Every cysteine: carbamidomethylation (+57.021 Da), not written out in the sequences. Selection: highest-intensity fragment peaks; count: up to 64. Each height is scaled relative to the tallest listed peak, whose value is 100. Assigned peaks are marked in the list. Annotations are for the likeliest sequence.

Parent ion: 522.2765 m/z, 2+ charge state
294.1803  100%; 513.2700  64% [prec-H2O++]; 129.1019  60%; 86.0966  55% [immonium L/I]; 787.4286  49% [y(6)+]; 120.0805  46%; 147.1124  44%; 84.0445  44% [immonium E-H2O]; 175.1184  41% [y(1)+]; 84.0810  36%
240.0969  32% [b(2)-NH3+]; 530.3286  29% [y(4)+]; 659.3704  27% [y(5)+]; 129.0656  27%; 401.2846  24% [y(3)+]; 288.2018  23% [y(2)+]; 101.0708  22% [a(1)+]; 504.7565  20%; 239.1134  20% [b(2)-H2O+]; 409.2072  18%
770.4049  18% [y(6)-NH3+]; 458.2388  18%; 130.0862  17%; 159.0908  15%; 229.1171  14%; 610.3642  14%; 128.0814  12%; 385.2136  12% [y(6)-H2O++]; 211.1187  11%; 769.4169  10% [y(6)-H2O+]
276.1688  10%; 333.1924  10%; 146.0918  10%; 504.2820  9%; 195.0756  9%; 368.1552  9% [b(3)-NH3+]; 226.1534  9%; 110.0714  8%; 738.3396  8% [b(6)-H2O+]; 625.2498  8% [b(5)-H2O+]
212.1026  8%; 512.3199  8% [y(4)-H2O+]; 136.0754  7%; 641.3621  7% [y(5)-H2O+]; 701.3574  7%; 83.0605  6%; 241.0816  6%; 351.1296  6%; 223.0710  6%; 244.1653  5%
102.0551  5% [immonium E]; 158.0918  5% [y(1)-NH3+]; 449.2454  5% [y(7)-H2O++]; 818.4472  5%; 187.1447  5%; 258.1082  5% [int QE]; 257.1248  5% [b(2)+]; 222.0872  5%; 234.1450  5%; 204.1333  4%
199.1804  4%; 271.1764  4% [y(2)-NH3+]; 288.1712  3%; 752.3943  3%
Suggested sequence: QQQEELIR
Match confidence: confident
Modified residues: none
Monoisotopic mass: 1042.5407 Da
Mass error: -2.2 ppm
Intensity explained: 47%
Cleavages seen: 6 of 7
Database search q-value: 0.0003
Neutral mass: 1042.538 Da
Order not shown by the fragments: none

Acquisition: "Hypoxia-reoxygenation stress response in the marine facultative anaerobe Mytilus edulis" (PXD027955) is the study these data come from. The analysed material came from Mytilus edulis. Recorded for this sample: material: digestive gland mitochondria; extract: phosphoprotein enrichment; treatment: hypoxia-reoxygenation (10 min anoxia, 15 min reoxygenation). Enzyme used for proteolysis: trypsin. Instrument used: Q Exactive.